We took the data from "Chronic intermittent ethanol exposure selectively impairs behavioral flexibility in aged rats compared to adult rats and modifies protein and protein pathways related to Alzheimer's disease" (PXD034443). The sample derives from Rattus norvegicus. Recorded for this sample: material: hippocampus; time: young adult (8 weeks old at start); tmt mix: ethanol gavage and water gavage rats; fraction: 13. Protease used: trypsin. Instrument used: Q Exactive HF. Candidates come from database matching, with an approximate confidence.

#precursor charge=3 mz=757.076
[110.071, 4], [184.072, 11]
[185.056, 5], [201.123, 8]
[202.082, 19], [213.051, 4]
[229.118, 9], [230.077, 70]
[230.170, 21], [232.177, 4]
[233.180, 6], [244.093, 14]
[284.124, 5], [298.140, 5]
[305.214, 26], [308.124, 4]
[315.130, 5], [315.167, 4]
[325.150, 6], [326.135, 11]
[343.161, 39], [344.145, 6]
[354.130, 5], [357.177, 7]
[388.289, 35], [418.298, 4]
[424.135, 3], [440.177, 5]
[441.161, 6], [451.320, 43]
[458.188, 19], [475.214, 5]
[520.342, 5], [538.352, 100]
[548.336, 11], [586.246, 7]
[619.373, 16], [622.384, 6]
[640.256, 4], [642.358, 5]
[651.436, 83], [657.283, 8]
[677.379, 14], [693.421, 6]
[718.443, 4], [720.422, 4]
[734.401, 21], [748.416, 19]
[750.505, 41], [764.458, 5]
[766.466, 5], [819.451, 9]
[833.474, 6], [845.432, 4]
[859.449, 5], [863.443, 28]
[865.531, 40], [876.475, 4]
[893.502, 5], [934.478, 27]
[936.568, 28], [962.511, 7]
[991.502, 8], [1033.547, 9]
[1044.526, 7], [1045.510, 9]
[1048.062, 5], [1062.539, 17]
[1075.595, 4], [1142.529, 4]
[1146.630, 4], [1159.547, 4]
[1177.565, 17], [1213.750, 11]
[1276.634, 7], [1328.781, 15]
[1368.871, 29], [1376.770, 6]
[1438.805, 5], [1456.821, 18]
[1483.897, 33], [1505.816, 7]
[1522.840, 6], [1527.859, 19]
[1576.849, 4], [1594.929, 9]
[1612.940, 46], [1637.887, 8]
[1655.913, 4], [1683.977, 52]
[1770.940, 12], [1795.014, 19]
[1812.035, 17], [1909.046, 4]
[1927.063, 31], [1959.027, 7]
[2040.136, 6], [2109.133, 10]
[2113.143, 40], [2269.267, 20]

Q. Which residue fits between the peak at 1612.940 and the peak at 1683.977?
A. The step is 71.037; alanine (A) has residue mass 71.037 and matches it.

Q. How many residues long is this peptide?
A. Peptide length = 15 residues.

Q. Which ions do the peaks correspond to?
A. y2 = 538.35, y3 = 651.44, b2 = 230.08, y10 = 1683.98, y9 = 1612.94, y1 = 451.32, y4 = 750.51, y5 = 865.53, b3 = 343.16, y8 = 1483.90, y12 = 1927.06, y7 = 1368.87, y6 = 936.57, intact tag = 305.21, DK(+304.21)AD internal = 734.40, AEDK(+304.21) internal = 748.42, y11-NH3 = 1795.01, a2 = 202.08, b4 = 458.19, y11 = 1812.04, DK(+304.21)A internal = 619.37, DQ internal = 244.09, EDK(+304.21) internal = 677.38, DK(+304.21) internal = 548.34, b3-NH3 = 326.14, DL internal = 229.12, y9-H2O = 1594.93, b6 = 657.28, LS internal = 201.12, b5 = 586.25, LDQ internal = 357.18, b4-NH3 = 441.16, y13 = 2040.14, DLD internal = 344.15, b3-H2O = 325.15, DQA internal = 315.13, b4-H2O = 440.18, y2-H2O = 520.34, b6-NH3 = 640.26, K(+304.21)ADV internal = 718.44, a3 = 315.17, y12-H2O = 1909.05, b2-NH3 = 213.05

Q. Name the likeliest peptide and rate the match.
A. NDLDQAEDK(+304.21)ADVLSK(+304.21), 99%

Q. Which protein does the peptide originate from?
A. RAB GTPase activating protein 1-like (Rabgap1l, A0A8I6AXS5), residues 844 to 858.

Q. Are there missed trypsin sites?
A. No cut occurred after K9, so the count is 1.